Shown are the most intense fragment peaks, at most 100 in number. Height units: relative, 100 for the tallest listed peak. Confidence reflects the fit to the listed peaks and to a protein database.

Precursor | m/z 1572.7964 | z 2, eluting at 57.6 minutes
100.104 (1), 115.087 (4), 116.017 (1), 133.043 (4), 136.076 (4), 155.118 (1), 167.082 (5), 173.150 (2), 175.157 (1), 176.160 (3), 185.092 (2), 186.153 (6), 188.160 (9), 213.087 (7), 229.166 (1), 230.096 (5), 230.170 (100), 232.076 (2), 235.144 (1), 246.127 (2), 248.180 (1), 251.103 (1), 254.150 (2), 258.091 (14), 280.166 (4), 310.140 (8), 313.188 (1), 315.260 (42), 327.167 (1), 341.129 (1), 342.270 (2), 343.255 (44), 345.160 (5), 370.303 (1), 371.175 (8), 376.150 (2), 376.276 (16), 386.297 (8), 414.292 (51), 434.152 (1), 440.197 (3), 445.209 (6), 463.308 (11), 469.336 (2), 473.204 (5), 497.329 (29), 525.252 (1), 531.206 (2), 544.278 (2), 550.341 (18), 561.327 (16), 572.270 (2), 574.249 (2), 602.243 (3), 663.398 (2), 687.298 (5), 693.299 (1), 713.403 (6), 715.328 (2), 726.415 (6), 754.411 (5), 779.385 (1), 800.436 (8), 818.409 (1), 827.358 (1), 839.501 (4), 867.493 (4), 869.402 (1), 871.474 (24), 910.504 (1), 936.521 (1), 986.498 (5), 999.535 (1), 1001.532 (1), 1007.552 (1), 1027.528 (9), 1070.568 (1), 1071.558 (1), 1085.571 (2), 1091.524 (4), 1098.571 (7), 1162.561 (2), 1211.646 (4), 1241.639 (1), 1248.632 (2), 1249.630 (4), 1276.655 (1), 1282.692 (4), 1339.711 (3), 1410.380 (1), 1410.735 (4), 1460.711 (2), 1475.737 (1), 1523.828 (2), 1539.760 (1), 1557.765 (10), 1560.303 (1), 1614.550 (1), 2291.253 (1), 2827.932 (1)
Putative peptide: [TMT6plex]-IAM[Oxidation]PC[Carbamidomethyl]LC[Carbamidomethyl]AIAGALPPDYVDASYSSK[TMT6plex] [99%]
Mods: a TMT 6/10/11-plex tag on the N-terminus, oxidation on M3, carbamidomethylation on C5, carbamidomethylation on C7 and a TMT 6/10/11-plex tag on K25 | Backbone bonds with an ion: 17 of 24 | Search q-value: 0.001 | Protein's organism: Mus musculus | Order taken from the database: P4-C5, L6-C7, I9-L13, P15-D16
Labelled peaks: y1 = 376.276; y2 = 463.308; y3 = 550.341; y4 = 713.403; y5 = 800.436; y6 = 871.474; y7 = 986.498; y8 = 1085.571; y9 = 1248.632; y11 = 1460.711; y12 = 1557.765; y12²⁺ = 779.385; y18²⁺ = 1027.528; b1 = 343.255; b2 = 414.292; b3 = 561.327; b5 = 818.409; b7 = 1091.524; b8 = 1162.561; y12-H2O = 1539.760; b3-CH4SO = 497.329; b5-CH4SO = 754.411; b6-CH4SO = 867.493; b8-CH4SO = 1098.571; b9-CH4SO = 1211.646; b10-CH4SO = 1282.692; b11-CH4SO = 1339.711; b12-CH4SO = 1410.735; b13-CH4SO = 1523.828; a1 = 315.260; a2 = 386.297; int(PD-CO) = 185.092; int(PD) = 213.087; int(PC[Carbamidomethyl]-CO) = 230.096; int(C[Carbamidomethyl]A) = 232.076; int(SY) = 251.103; int(PC[Carbamidomethyl]) = 258.091; int(PPD) = 310.140; int(AIAG) = 313.188; int(LC[Carbamidomethyl]A) = 345.160; int(PC[Carbamidomethyl]L) = 371.175; int(PDY) = 376.150; int(C[Carbamidomethyl]LC[Carbamidomethyl]) = 434.152; int(PPDY) = 473.204; int(PC[Carbamidomethyl]LC[Carbamidomethyl]) = 531.206; int(PPDYV) = 572.270; int(PC[Carbamidomethyl]LC[Carbamidomethyl]A) = 602.243; int(PPDYVD) = 687.298; int(PC[Carbamidomethyl]LC[Carbamidomethyl]AI) = 715.328; imm. C(cam) = 133.043; imm. Y = 136.076; tag ion = 230.170

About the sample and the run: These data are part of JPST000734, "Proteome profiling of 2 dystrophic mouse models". Species sampled: Mus musculus. Proteome profiling of tibialis anterior muscle from wild-type C57BL/6 mice and two dystrophin-deficient Duchenne muscular dystrophy models (mdx and mdx52) at three ages, with three mice per group. Each age was analysed as one TMT10 set containing all three genotypes, then fractionated by peptide isoelectric focusing. Sample details: strain: C57BL/6 background; material: tibialis anterior muscle; health: mixed: healthy and Duchenne muscular dystrophy models; multiplexed genotypes: wild type, mdx, mdx52 (3 mice each); fraction: IEF fraction 26. Digestion of the proteins employed trypsin. Mass spectrometer Q Exactive, fragmentation HCD.